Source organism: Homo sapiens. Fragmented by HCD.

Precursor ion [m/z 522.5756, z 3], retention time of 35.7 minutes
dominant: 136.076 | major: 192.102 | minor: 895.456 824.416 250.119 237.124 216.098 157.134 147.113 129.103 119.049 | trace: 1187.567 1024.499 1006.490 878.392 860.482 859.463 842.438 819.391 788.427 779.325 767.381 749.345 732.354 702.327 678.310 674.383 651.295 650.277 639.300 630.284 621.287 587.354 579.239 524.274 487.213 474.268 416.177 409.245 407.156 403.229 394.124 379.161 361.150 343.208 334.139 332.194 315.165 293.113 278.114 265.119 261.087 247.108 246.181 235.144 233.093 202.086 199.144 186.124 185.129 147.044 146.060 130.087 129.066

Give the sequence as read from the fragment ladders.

The precursor is at m/z 522.5756, its charge is 3+, and its neutral mass is 1564.705 Da.

y series, read from the C-terminus, beginning at water plus a proton (19.018):
y1 147.113: +128.095 = K
y2 246.181: +99.068 = V
y3 409.245: +163.064 = Y
y4 524.274: +115.029 = D
y5 639.300: +115.026 = D
y7 824.416: +185.116 = a gap that may be G + K (this step gives no order)
y8 895.456: +71.040 = A
y9 1024.499: +129.043 = E
y10 1187.567: +163.068 = Y
Interval from the last y ion to the full peptide (MH+): 378.15 = a gap (residues unknown)

b series, N-terminal residue first, counted from a proton (1.007):
b2 265.119: +264.112 = a gap that may be T + Y (this step gives no order)
b3 379.161: +114.042 = N

Result: (264.112 Da)NYEA(185.116 Da)DDYVK, incomplete where a mass is shown.

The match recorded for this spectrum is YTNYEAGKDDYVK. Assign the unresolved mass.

264.112 = YT (calculated 264.111)
185.116 = GK (calculated 185.116)
The whole peptide comes to 1564.705 Da, against 1564.705 measured.

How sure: high
Ion assignments: internal-AG at 129.066 | y1-H2O at 129.103 | y1-NH3 at 130.087 | imm(Y) at 136.076 | y1 at 147.113 | internal-GK at 186.124 | internal-TN at 216.098 | a2 at 237.124 | y2 at 246.181 | b2-H2O at 247.108 | internal-NY-CO at 250.119 | b2 at 265.119 | internal-NY at 278.114 | internal-YE at 293.113 | b3-H2O at 361.150 | b3 at 379.161 | internal-DDY at 394.124 | internal-NYE at 407.156 | y3 at 409.245 | internal-GKDD at 416.177 | y4 at 524.274 | b10²⁺ at 579.239 | y5-H2O at 621.287 | y5 at 639.300 | y11²⁺ at 651.295 | y7 at 824.416 | y8 at 895.456 | y9-H2O at 1006.490 | y9 at 1024.499 | y10 at 1187.567